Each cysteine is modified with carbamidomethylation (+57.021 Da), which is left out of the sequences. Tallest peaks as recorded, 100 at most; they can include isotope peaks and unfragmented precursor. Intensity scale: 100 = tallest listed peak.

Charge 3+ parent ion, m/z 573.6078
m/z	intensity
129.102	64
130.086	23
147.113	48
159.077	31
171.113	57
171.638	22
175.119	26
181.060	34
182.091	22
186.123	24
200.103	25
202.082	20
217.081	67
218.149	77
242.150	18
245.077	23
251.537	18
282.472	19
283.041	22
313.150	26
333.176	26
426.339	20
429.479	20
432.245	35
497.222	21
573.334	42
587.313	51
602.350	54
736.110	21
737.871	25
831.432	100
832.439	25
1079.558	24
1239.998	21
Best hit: DESDKVDEAQAVVDAK, 0.90
Monoisotopic mass: 1717.8006 Da | Error: +0.5 ppm | Intensity explained: 38% | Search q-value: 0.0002 | Organism: Sparus aurata | Measured neutral mass: 1717.802 Da
Interpreted peaks: {"129.102": "y1-H2O", "130.086": "y1-NH3", "147.113": "y1", "217.081": "a2", "218.149": "y2", "245.077": "b2", "333.176": "y3", "432.245": "y4", "602.350": "y6", "737.871": "y14 2+"}

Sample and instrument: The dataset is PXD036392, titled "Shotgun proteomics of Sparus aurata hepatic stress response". In terms of species, the sample is from Sparus aurata. Sample details: material: liver; trial: overcrowding; time: 54 days. Protease: trypsin. Analysis was carried out on Q Exactive.